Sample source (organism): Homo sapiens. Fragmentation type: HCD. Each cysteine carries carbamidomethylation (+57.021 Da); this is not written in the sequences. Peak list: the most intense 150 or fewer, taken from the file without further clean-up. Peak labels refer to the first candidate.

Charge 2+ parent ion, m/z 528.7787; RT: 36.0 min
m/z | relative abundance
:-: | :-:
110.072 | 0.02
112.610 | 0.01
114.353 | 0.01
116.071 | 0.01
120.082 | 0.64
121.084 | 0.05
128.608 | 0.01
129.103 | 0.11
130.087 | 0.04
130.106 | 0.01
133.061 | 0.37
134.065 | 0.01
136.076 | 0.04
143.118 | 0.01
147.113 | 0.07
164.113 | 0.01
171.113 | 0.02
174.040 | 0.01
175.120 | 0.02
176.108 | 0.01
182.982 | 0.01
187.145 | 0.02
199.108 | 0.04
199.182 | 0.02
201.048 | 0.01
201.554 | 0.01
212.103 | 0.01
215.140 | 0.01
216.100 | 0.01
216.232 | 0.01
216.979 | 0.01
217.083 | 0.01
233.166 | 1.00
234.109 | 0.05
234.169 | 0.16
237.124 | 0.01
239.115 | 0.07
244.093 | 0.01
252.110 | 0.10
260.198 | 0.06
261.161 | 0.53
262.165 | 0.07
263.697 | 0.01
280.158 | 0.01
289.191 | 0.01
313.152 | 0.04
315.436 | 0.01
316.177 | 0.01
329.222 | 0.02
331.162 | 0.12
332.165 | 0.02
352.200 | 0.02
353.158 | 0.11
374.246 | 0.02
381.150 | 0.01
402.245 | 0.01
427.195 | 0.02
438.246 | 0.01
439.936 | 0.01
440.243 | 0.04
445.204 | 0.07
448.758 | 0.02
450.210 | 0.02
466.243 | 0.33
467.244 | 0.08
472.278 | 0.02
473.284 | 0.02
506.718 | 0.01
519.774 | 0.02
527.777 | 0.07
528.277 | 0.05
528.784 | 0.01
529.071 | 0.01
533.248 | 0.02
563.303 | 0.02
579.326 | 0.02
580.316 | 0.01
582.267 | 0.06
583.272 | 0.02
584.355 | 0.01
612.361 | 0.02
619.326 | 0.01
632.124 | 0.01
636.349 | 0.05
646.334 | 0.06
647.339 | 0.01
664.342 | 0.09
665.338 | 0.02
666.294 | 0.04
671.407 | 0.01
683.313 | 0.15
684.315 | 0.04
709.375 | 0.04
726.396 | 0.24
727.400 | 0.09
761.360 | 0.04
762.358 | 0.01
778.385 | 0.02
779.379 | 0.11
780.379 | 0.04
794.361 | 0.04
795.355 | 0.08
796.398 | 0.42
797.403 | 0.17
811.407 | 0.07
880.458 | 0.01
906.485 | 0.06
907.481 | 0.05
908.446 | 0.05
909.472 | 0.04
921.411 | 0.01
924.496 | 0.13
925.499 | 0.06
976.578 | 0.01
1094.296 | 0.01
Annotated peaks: y(1) (133.06) | y(2) (234.11) | y(3) (331.16) | y(4) (445.20) | y(5) (582.27) | y(6) (683.31) | y(7) (796.40) | b(2) (261.16) | b(3) (374.25) | b(6) (726.40) | b(8) (924.50) | y(2)-H2O (216.10) | y(2)-NH3 (217.08) | y(3)-H2O (313.15) | y(4)-H2O (427.20) | y(7)-H2O (778.39) | b(6)-NH3 (709.38) | b(8)-H2O (906.49) | a(2) (233.17) | prec-H2O^2 (519.77) | int. PT-CO (171.11) | int. IT-CO (187.15) | int. PT (199.11) | int. NP (212.10) | int. IT (215.14) | int. TH (239.12) | int. HN (252.11) | int. ITH (352.20) | int. THN (353.16) | int. THNP (450.21) | int. ITHN (466.24) | imm H (110.07) | imm F (120.08) | imm F 13C (121.08) | y(1) 13C (134.07) | a(2) 13C (234.17) | b(2) 13C (262.17) | y(3) 13C (332.17) | int. ITHN 13C (467.24) | y(5) 13C (583.27) | y(6) 13C (684.32) | b(6) 13C (727.40) | y(7) 13C (797.40) | b(8)-H2O 13C (907.48) | b(8) 13C (925.50)
Peptide call: FLITHNPTN
Match confidence: 99%
Molecular formula: C48H73N13O14
Calculated monoisotopic mass: 1055.5400 Da
Precursor error: +2.7 ppm
Bond coverage: 7 of 8
Measured neutral mass: 1055.543 Da
Residues the ladder does not order: F1-L2